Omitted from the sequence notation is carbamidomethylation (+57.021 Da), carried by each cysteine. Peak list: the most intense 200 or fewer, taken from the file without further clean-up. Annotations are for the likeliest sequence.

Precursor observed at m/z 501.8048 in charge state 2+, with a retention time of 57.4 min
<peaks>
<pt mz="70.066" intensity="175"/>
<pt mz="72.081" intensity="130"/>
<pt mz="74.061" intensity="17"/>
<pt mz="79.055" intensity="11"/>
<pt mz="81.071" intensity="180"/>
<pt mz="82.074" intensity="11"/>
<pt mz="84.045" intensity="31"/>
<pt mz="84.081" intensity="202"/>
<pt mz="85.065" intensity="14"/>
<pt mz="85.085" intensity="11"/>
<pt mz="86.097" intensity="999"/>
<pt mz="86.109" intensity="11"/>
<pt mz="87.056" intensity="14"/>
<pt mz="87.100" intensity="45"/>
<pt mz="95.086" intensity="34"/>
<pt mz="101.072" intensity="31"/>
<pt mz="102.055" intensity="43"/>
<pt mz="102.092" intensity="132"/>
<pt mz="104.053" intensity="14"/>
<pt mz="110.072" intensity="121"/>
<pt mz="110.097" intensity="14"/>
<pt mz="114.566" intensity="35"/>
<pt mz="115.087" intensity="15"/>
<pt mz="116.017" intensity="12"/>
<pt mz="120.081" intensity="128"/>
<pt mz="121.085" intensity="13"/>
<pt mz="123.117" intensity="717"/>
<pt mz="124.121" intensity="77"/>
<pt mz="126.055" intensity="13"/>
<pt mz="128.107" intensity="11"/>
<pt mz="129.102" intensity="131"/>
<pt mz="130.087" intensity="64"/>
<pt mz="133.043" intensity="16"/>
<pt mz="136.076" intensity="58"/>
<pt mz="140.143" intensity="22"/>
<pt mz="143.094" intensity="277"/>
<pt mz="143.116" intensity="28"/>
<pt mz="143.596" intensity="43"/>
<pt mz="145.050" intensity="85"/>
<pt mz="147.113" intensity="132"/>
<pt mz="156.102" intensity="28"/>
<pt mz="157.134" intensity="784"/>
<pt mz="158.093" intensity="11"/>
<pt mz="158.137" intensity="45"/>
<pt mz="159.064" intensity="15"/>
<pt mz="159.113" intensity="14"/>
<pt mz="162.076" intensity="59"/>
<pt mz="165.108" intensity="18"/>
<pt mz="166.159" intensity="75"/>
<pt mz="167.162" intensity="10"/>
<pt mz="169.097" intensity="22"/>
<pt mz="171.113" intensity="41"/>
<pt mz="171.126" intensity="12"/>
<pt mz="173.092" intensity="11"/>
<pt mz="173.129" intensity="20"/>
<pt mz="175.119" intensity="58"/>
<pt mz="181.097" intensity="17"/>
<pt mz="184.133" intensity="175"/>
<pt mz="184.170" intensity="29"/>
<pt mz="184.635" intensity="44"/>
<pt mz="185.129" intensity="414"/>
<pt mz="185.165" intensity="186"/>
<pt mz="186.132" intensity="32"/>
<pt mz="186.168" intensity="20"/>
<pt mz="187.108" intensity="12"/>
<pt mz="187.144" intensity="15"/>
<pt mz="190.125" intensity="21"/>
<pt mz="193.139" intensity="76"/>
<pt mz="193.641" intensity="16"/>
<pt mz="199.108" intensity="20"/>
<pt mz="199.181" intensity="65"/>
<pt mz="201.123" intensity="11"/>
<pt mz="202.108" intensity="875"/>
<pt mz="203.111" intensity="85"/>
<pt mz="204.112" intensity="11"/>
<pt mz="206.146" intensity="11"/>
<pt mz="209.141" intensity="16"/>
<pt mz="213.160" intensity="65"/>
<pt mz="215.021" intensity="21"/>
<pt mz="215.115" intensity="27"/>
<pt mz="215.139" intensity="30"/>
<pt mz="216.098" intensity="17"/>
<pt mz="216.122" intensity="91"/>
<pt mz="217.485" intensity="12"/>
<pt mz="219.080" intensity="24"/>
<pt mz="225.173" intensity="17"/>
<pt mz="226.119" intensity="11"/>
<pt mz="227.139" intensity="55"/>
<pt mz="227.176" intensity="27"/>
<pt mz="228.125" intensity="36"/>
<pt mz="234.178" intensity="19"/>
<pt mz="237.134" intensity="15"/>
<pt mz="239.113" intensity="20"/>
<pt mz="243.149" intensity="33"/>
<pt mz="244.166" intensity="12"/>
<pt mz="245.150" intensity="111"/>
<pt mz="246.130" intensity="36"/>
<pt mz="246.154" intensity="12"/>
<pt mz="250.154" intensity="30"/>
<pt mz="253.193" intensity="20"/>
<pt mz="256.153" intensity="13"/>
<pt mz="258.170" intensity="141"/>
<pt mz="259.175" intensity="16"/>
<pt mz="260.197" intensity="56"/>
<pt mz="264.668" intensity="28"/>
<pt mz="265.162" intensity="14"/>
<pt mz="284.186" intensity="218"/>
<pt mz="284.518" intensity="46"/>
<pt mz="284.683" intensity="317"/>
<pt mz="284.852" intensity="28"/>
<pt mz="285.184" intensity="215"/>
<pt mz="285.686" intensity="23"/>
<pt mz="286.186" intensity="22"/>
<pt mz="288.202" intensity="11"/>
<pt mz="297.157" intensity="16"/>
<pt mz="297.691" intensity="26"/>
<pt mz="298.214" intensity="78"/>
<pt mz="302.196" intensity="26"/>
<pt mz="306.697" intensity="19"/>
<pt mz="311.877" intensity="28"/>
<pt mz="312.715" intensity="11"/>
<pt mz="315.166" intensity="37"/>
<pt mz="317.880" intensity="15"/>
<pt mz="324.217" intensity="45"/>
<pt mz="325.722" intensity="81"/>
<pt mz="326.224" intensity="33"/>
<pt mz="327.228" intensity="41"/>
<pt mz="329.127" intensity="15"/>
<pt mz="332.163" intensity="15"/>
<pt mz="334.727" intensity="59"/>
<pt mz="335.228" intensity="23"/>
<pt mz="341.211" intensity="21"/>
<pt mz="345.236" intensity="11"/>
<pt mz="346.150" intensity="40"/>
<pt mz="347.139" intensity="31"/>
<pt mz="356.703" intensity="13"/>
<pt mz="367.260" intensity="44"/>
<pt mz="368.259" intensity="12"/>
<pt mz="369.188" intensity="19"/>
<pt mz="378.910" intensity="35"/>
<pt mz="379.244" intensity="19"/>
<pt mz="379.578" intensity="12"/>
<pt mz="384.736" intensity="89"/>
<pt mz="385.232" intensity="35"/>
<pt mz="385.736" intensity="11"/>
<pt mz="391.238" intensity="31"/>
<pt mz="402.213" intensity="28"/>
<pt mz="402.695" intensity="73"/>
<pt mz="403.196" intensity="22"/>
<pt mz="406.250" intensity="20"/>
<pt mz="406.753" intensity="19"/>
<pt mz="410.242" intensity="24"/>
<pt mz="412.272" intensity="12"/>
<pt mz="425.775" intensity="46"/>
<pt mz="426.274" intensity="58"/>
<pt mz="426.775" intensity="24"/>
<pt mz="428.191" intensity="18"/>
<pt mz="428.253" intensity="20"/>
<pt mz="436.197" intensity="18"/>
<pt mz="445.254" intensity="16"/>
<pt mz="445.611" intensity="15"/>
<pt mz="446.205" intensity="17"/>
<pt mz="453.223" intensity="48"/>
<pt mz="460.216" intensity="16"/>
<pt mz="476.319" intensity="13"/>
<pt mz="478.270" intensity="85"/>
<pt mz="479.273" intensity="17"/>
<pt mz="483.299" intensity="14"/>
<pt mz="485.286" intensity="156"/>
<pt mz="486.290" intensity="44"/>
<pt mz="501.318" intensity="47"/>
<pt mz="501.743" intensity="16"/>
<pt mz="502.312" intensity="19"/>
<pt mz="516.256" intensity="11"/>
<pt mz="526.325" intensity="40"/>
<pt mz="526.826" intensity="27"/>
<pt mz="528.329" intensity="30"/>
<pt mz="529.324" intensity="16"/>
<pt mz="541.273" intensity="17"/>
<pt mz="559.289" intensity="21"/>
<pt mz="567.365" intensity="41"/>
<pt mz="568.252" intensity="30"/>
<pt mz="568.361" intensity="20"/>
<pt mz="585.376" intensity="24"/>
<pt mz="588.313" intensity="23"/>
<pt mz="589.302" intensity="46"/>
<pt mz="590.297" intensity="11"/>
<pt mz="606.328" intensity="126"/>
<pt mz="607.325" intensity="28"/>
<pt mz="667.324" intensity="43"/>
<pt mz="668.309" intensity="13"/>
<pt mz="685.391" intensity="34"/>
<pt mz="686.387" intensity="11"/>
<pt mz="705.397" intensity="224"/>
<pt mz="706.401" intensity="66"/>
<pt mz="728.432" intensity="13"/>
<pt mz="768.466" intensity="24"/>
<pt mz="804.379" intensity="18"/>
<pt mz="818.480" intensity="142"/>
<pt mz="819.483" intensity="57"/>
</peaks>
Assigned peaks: 86.097 = immonium L/I; 157.134 = a2; 185.129 = b2; 705.397 = y6; 84.081 = immonium K-NH3; 818.480 = y7; 147.113 = y1; 129.102 = y1-H2O; 72.081 = immonium V; 606.328 = y5; 478.270 = y4; 298.214 = b3; 706.401 = y6+i; 130.087 = y1-NH3; 819.483 = y7+i; 260.197 = y2; 589.302 = y5-NH3; 87.100 = immonium L/I+i; 158.137 = a2+i; 315.166 = internal-VQS; 186.132 = b2+i; 347.139 = internal-QSM; 101.072 = immonium Q; 84.045 = immonium Q-NH3; 391.238 = y3; 588.313 = y5-H2O; 428.253 = internal-IVQS; 446.205 = internal-VQSM; 479.273 = y4+i; 297.157 = internal-VQS-H2O; 329.127 = internal-QSM-H2O; 332.163 = internal-SMI; 104.053 = immonium M; 85.085 = immonium K-NH3+i
Proposed peptide: ALIVQSMIK, 99%
Mods: none
Theoretical neutral mass: 1001.5943 Da
Precursor mass error: +0.7 ppm
Intensity explained: 34%
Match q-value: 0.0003
Observed mass: 1001.595 Da
Order taken from the database: A1-L2

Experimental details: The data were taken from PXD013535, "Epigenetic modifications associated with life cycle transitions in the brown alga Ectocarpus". The origin of the sample is Ectocarpus siliculosus. Experimental condition: strain: Ec32; material: histones from isolated nuclei; extract: acid-extracted histones, SDS-PAGE gel band, protease digest. Protein cleavage by trypsin. Which instrument and fragmentation? Q Exactive HF-X and HCD.